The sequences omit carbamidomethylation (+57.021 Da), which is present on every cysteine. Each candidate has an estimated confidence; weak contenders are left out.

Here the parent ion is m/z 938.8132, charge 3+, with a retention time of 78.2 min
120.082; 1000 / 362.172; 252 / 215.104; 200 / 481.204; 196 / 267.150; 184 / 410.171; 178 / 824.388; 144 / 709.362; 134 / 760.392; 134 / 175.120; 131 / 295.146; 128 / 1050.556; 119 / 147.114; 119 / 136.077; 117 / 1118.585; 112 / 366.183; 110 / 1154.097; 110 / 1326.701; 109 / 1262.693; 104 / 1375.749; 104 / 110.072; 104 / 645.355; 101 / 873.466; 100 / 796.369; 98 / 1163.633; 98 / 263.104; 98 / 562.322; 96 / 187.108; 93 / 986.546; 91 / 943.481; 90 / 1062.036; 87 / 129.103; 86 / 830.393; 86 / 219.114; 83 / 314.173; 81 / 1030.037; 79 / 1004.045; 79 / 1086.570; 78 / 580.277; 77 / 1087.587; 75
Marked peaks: [(147.114, "y1"), (562.322, "y6"), (709.362, "y7"), (824.388, "y8"), (1050.556, "y10"), (1163.633, "y11"), (1326.701, "y12"), (215.104, "b2"), (362.172, "b3"), (580.277, "b5"), (129.103, "y1-H2O"), (760.392, "y8-CH4SO"), (187.108, "a2"), (219.114, "int FA"), (263.104, "int DF"), (267.150, "int FF-CO"), (295.146, "int FF"), (314.173, "int AIE"), (366.183, "int FFA"), (410.171, "int DFF"), (110.072, "imm H"), (120.082, "imm F"), (136.077, "imm Y")]
Suggested sequence: VDFFAIEMLDGHLYLLLDM(+15.99)GSGTIK
Match confidence: highly likely
Mods: oxidation on M19
Molecular formula: C129H200N28O38S2
Monoisotopic mass: 2813.4020 Da
Precursor mass error: +5.6 ppm
Intensity explained: 69%
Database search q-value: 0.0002
Neutral mass: 2813.418 Da

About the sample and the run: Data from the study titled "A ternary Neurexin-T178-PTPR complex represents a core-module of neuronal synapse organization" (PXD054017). The study's record names Mus musculus and Rattus norvegicus. Digestion: trypsin. The spectra were recorded with HCD fragmentation.